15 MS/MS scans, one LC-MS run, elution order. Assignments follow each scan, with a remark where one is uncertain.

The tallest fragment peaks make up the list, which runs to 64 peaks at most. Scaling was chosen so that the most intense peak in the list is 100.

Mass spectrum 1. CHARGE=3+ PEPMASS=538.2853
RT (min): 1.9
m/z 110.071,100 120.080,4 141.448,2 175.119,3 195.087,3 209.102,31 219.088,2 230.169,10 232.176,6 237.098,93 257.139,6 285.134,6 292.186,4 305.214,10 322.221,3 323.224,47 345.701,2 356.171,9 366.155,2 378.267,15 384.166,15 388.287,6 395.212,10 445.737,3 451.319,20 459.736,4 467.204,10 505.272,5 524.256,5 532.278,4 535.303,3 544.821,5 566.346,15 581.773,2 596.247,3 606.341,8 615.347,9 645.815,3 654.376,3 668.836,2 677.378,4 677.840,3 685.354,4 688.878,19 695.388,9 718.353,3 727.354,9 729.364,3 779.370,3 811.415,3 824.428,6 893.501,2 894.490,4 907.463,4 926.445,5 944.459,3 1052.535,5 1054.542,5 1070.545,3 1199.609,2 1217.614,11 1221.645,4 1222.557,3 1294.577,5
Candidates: unassigned
Observed mass: 1611.834 Da

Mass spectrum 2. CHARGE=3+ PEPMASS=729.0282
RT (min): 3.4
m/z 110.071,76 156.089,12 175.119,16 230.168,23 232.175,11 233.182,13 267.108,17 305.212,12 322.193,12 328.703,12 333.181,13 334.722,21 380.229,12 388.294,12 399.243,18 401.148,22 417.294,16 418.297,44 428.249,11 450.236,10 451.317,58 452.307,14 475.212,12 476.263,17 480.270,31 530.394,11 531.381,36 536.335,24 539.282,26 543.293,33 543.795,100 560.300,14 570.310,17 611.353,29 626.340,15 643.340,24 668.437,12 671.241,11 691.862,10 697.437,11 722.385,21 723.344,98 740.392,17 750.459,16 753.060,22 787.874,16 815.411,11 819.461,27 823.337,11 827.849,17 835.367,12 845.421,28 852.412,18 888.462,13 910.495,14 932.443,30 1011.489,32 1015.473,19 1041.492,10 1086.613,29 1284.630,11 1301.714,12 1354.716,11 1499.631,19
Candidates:
1. (tmtpro)-IIHED(-h2o)GYSEDEC(cam)K(tmtpro)	0.65
2. (tmtpro)-IIHEDGYS(-h2o)EDEC(cam)K(tmtpro)	0.05
3. (tmtpro)-IIHEDGYSED(-h2o)EC(cam)K(tmtpro)	0.05
Positional isomers that this scan does not fully resolve.
Observed mass: 2184.063 Da
Marked peaks for the leading candidate: 110.071 is immonium H; 305.212 is whole tag; 334.722 is b3^2; 399.243 is b4^2; 418.297 is b1; 451.317 is y1; 476.263 is b6^2; 531.381 is b2; 611.353 is y2; 668.437 is b3; 722.385 is y3-H2O; 723.344 is b10^2; 740.392 is y3; 787.874 is b11^2; 827.849 is y11^2; 1499.631 is y10-H2O

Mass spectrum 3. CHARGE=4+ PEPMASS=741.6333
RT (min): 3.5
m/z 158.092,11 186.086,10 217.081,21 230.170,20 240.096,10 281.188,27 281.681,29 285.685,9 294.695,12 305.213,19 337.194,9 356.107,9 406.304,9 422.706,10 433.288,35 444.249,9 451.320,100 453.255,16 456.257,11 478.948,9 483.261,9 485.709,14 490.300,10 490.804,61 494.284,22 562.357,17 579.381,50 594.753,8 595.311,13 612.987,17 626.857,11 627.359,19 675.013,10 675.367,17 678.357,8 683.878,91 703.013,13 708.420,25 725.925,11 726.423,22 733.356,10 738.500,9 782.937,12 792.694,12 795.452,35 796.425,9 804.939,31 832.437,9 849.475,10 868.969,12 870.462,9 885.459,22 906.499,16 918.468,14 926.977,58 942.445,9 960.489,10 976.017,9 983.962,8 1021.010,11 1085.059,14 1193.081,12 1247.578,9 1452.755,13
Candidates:
1. (tmtpro)-QK(tmtpro)N(deam)SGQNLEEDMGQSEQK(tmtpro)	0.95
Calculated mass: 2962.5124 Da
Share of listed intensity explained: 60%
Bond coverage: 11 of 17
Observed mass: 2962.504 Da
Marked peaks: 158.092 is internal-GQ-CO; 186.086 is internal-GQ; 217.081 is internal-SE; 281.681 is y2-NH3^2; 305.213 is whole tag; 433.288 is b2^2; 451.320 is y1; 453.255 is y5-H2O^2; 490.804 is b3^2; 562.357 is y2-NH3; 579.381 is y2; 626.857 is b6^2; 675.367 is b7-NH3^2; 683.878 is b7^2; 708.420 is y3; 795.452 is y4; 796.425 is b9-NH3^2; 804.939 is b9^2; 906.499 is y5-NH3; 918.468 is b11-NH3^2; 926.977 is b11^2; 983.962 is y15-NH3^2; 1021.010 is b13^2; 1085.059 is b14^2; 1193.081 is b16^2

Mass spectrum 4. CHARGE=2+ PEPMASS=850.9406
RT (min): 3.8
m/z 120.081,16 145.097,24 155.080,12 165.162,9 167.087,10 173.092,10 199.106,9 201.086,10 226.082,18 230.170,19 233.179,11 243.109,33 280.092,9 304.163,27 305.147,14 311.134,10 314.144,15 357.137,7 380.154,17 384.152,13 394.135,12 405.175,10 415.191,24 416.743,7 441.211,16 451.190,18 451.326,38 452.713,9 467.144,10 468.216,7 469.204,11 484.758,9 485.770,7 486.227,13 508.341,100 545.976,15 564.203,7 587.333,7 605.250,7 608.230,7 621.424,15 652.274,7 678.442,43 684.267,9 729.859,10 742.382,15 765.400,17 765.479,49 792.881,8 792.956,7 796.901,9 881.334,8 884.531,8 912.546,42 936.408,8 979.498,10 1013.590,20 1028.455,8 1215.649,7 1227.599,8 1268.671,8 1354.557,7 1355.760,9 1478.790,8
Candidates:
1. TANQASDTFSGIGK(tmtpro)	0.99
Calculated mass: 1699.8702 Da
Share of listed intensity explained: 51%
Bond coverage: 10 of 13
Observed mass: 1699.867 Da
Marked peaks: 120.081 is immonium F; 145.097 is a2; 155.080 is b2-H2O; 173.092 is b2; 243.109 is internal-NQ; 314.144 is internal-ANQ; 415.191 is b4; 451.326 is y1; 468.216 is b5-H2O; 469.204 is b5-NH3; 486.227 is b5; 508.341 is y2; 621.424 is y3; 678.442 is y4; 765.479 is y5; 912.546 is y6; 936.408 is b9; 1013.590 is y7; 1215.649 is y9; 1268.671 is y10-H2O

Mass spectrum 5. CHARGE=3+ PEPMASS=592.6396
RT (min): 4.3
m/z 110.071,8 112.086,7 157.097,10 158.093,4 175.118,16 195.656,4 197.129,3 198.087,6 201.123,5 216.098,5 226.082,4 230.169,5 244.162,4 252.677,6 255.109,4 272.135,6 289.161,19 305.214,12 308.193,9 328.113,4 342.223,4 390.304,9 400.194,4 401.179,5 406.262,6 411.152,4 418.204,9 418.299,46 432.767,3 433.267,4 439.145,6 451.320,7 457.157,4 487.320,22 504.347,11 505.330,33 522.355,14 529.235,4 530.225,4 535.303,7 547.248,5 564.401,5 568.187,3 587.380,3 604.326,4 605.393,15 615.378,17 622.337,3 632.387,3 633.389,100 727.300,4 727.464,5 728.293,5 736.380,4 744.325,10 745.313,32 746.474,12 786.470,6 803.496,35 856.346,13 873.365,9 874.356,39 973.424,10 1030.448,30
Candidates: no confident match
Observed mass: 1774.897 Da

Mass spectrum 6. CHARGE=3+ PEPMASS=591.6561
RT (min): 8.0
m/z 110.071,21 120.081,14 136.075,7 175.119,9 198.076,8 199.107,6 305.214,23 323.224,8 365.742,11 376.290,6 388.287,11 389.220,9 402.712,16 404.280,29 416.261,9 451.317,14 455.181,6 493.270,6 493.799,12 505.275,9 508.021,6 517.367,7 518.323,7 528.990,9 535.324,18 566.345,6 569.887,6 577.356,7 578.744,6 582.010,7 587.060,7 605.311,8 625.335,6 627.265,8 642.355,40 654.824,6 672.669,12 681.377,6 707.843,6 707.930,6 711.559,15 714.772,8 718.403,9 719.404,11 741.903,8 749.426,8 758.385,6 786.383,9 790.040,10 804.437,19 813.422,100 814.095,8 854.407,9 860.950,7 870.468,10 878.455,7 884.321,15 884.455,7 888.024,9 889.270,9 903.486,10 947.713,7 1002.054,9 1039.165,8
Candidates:
1. (tmtpro)-VMET(-h2o)GVIDPEIQR	0.60
2. (tmtpro)-VME(-h2o)TGVIDPEIQR	0.25
Positional isomers that this scan does not fully resolve.
Observed mass: 1771.946 Da
Marked peaks for the leading candidate: 175.119 is y1; 305.214 is whole tag; 376.290 is a1; 404.280 is b1; 416.261 is y3; 505.275 is y9-NH3^2; 535.324 is b2; 625.335 is y5-NH3; 642.355 is y5; 870.468 is y7; 903.486 is b6

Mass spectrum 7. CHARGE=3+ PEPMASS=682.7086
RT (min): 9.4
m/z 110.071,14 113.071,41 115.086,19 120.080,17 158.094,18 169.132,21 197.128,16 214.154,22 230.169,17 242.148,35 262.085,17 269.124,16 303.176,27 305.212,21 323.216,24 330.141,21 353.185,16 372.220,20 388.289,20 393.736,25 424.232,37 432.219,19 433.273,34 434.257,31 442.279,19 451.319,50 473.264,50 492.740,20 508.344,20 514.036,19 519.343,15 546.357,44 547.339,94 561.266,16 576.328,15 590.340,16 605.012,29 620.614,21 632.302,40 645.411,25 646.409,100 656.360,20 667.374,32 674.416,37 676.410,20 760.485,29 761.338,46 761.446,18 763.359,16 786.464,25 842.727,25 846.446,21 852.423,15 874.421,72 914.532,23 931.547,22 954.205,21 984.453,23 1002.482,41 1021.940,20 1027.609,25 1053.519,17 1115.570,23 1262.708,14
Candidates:
1. (tmtpro)-ELVRQ(deam)LQLEAEEQR	0.90
Calculated mass: 2045.1078 Da
Share of listed intensity explained: 37%
Bond coverage: 11 of 13
Observed mass: 2045.104 Da
Marked peaks: 158.094 is y1-NH3; 303.176 is y2; 305.212 is whole tag; 432.219 is y3; 434.257 is b1; 492.740 is y8-H2O^2; 519.343 is a2; 547.339 is b2; 561.266 is y4; 632.302 is y5; 646.409 is b3; 761.338 is y6; 874.421 is y7; 914.532 is b5-NH3; 931.547 is b5; 1002.482 is y8; 1027.609 is b6-NH3; 1115.570 is y9

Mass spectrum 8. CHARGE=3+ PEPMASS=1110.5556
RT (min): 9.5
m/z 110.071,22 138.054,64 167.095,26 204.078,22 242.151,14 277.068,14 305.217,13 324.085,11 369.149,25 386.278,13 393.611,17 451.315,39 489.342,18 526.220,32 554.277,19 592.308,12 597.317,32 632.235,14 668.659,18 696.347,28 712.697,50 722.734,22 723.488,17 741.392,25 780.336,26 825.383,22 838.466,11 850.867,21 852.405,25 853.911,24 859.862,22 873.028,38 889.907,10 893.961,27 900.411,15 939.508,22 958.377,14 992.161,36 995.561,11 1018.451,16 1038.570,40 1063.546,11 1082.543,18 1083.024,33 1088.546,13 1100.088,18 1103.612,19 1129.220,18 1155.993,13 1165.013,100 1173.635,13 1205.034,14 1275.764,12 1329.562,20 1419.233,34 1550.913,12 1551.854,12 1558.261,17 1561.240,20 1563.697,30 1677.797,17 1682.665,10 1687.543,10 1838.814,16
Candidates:
1. (tmtpro)-EYLQTHWEEEEC(cam)Q(deam)QDVSLLRK(tmtpro)	0.35
2. (tmtpro)-EYLQTHWEEEEC(cam)QQ(deam)DVSLLRK(tmtpro)	0.25
Observed mass: 3328.645 Da
Marked peaks for the leading candidate: 110.071 is immonium H; 451.315 is y1; 597.317 is b2; 696.347 is b8^2; 825.383 is b10^2; 838.466 is b4; 889.907 is b11^2; 939.508 is b5; 1155.993 is b15^2; 1551.854 is y10

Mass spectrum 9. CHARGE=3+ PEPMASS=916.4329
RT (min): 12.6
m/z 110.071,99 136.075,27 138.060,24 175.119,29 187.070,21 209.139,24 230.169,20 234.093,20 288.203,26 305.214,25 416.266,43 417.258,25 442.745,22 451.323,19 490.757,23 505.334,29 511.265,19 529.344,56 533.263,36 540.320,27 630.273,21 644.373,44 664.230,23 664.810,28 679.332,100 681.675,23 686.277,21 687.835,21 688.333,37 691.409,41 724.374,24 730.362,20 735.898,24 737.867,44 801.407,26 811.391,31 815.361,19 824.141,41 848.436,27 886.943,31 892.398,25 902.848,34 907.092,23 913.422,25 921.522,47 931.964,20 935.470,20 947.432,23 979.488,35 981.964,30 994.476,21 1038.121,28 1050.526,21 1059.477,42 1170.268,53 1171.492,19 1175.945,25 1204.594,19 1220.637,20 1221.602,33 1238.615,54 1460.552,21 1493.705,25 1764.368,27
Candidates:
1. (tmtpro)-SLWN(deam)GDTGEC(cam)TDNAYIDIQLR with an M+1 precursor	0.70
2. (tmtpro)-SLWNGDTGEC(cam)TDN(deam)AYIDIQLR with an M+1 precursor	0.10
Observed mass: 2746.277 Da (M+1 peak)
Marked peaks for the leading candidate: 136.075 is immonium Y; 175.119 is y1; 288.203 is y2; 305.214 is whole tag; 416.266 is y3; 505.334 is b2; 529.344 is y4; 644.373 is y5; 691.409 is b3; 1220.637 is y10

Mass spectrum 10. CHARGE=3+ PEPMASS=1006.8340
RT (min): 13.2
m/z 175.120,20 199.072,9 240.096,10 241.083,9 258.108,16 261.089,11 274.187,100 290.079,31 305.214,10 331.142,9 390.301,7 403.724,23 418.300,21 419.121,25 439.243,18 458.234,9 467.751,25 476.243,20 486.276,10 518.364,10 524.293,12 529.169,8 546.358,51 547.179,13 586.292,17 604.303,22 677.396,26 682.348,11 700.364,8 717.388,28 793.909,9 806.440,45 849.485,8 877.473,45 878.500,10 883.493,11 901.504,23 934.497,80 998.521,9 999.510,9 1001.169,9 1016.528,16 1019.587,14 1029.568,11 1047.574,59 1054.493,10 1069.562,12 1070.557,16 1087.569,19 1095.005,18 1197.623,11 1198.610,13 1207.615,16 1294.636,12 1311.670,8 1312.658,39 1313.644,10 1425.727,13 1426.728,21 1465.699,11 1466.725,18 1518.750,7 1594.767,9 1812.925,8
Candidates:
1. (tmtpro)-LQMEAGLC(cam)EEQLN(-nh3)QADALLQSDVR	0.55
2. (tmtpro)-LQMEAGLC(cam)EEQLNQ(-nh3)ADALLQSDVR	0.20
Positional isomers that this scan does not fully resolve.
Observed mass: 3017.480 Da
Marked peaks for the leading candidate: 175.120 is y1; 240.096 is internal-EQ-H2O; 258.108 is internal-EQ; 261.089 is internal-ME; 274.187 is y2; 290.079 is internal-C(cam)E; 305.214 is whole tag; 331.142 is internal-GLC(cam); 390.301 is a1; 418.300 is b1; 419.121 is internal-C(cam)EE; 458.234 is y4-H2O; 476.243 is y4; 518.364 is a2; 546.358 is b2; 547.179 is internal-C(cam)EEQ; 586.292 is y5-H2O; 604.303 is y5; 677.396 is b3; 700.364 is y6-NH3; 717.388 is y6; 806.440 is b4; 849.485 is a5; 877.473 is b5; 883.493 is y8-H2O; 901.504 is y8; 934.497 is b6; 998.521 is y9-H2O; 999.510 is y9-NH3; 1001.169 is prec-NH3^3; 1016.528 is y9; 1019.587 is a7; 1029.568 is b7-H2O; 1047.574 is b7; 1069.562 is y10-H2O; 1070.557 is y10-NH3; 1087.569 is y10; 1197.623 is y11-H2O; 1198.610 is y11-NH3; 1207.615 is b8; 1294.636 is y12-H2O; 1312.658 is y12; 1425.727 is y13; 1426.728 is y13+i; 1465.699 is b10

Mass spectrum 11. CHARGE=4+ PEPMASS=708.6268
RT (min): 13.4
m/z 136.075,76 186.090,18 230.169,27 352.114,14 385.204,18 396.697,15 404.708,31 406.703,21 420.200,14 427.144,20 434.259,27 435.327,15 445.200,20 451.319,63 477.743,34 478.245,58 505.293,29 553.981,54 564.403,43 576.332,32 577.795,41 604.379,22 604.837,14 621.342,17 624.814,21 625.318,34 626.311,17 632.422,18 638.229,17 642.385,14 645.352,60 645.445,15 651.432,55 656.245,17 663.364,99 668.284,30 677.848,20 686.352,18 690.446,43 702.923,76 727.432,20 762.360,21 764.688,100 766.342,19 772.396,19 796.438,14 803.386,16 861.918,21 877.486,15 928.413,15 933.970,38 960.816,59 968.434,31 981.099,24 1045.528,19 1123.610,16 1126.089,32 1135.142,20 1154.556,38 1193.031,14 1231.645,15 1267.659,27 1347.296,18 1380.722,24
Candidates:
1. (tmtpro)-EAASYQEALARLEEEGQ(deam)SLK(tmtpro)	0.70
2. (tmtpro)-EAASYQ(deam)EALARLEEEGQSLK(tmtpro)	0.10
3. (tmtpro)-EAASYQEALARLEEEGQSLK(tmtpro) with an M+1 precursor	0.05
The extra dalton could be deamidation or an isotope peak.
Observed mass: 2830.478 Da
Marked peaks for the leading candidate: 136.075 is immonium Y; 434.259 is b1; 451.319 is y1; 505.293 is b2; 564.403 is y2; 576.332 is b3; 645.352 is b4-H2O; 651.432 is y3; 663.364 is b4; 1154.556 is b8; 1267.659 is b9

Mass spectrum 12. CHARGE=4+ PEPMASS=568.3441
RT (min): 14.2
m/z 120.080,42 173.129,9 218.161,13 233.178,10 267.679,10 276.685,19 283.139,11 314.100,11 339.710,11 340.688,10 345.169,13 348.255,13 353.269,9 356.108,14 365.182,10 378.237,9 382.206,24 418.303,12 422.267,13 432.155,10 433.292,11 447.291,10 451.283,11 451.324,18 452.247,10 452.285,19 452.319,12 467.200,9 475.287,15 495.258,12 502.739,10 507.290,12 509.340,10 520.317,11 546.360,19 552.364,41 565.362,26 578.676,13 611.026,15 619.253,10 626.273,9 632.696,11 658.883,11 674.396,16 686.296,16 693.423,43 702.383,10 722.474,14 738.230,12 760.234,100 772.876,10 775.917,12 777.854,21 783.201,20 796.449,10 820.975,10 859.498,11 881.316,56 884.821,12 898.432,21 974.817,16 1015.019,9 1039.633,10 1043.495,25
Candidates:
1. (tmtpro)-FLQVFVQPANVAVTK(tmtpro) with an M+1 precursor	0.65
Observed mass: 2269.347 Da (M+1 peak)
Marked peaks: 120.080 is immonium F; 267.679 is y2-H2O^2; 276.685 is y2^2; 283.139 is internal-PAN; 382.206 is internal-PANV; 451.324 is y1; 452.285 is b1; 552.364 is y2; 565.362 is b2; 693.423 is b3; 722.474 is y4

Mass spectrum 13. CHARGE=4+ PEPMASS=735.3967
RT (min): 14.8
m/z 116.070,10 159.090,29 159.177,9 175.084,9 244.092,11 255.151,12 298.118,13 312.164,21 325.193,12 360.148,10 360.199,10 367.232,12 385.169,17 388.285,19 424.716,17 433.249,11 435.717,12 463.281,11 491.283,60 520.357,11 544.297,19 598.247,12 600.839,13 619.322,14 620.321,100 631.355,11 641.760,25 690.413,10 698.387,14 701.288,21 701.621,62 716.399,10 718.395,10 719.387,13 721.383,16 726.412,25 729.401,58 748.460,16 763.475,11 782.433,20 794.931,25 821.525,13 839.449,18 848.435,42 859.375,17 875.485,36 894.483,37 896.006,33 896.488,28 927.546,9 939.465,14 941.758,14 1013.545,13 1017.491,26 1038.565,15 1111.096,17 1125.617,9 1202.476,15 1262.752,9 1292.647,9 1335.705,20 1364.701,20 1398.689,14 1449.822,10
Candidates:
1. (tmtpro)-ADEVEWILDLK(tmtpro)EEENELVR with an M+1 precursor	0.90
Calculated mass: 2936.5628 Da
Share of listed intensity explained: 28%
Bond coverage: 7 of 18
Observed mass: 2937.558 Da (M+1 peak)
Marked peaks: 159.090 is immonium W; 435.717 is y7-H2O^2; 463.281 is a2; 491.283 is b2; 620.321 is b3; 716.399 is y9-H2O^2; 719.387 is b4; 839.449 is y11^2; 848.435 is b5; 896.006 is y12^2; 1017.491 is y8

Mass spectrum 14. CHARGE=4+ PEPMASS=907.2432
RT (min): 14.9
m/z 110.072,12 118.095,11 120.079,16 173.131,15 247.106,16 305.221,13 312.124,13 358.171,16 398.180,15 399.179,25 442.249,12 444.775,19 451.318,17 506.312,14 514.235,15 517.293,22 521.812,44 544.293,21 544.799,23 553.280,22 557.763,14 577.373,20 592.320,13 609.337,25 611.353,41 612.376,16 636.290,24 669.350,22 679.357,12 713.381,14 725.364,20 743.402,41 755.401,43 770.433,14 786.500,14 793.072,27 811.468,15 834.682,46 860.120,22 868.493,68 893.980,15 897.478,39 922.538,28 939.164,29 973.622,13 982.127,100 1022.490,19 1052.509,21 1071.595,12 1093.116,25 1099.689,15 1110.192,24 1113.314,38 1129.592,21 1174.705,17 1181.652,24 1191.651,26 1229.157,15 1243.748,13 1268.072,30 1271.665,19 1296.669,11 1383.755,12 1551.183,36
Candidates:
1. (tmtpro)-MYGVLPWN(deam)AFPGK(tmtpro)VC(cam)GSNLLSIC(cam)K(tmtpro) with an M+1 precursor	0.30
2. (tmtpro)-MYGVLPWNAFPGK(tmtpro)VC(cam)GSN(deam)LLSIC(cam)K(tmtpro) with an M+1 precursor	0.25
Observed mass: 3624.944 Da (M+1 peak)
Marked peaks for the leading candidate: 120.079 is immonium F; 451.318 is y1; 611.353 is y2; 755.401 is b4; 811.468 is y4; 868.493 is b5

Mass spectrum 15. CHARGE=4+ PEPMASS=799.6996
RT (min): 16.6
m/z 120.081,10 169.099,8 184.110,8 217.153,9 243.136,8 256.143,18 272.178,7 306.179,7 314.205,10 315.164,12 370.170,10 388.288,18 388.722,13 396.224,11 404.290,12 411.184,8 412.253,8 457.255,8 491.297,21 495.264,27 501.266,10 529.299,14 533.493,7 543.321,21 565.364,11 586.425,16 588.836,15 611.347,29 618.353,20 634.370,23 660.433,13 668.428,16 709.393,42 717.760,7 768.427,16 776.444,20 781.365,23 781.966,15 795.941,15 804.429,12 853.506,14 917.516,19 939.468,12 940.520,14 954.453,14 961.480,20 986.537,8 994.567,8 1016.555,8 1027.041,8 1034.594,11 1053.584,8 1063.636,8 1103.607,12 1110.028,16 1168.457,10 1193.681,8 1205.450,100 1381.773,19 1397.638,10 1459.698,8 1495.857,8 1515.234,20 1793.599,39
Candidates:
1. (tmtpro)-QANWLSVSNIIQ(deam)LGGTIIGSARC(cam)K(tmtpro)	0.25
2. (tmtpro)-QANWLSVSNIIQLGGTIIGSARC(cam)K(tmtpro) with an M+1 precursor	0.20
3. (tmtpro)-QANWLSVSN(deam)IIQLGGTIIGSARC(cam)K(tmtpro)	0.15
The extra dalton could be deamidation or an isotope peak.
Observed mass: 3194.769 Da
Marked peaks for the leading candidate: 306.179 is y2^2; 611.347 is y2; 618.353 is b3; 804.429 is b4; 917.516 is b5; 986.537 is b6-H2O; 994.567 is y16-H2O^2; 1103.607 is b7

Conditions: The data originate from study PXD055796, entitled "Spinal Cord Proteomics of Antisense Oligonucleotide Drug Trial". Sample source (organism): Homo sapiens. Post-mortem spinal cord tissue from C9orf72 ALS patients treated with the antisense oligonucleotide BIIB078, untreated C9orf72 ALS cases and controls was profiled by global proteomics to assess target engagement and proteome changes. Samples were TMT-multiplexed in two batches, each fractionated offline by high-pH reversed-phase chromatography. Conditions of this sample: run type: fraction series; material: spinal cord tissue; extract: high-pH reversed-phase peptide fraction; fraction: 57. Protease for the digest: trypsin. MS instrument: Orbitrap Astral | fragmentation: HCD.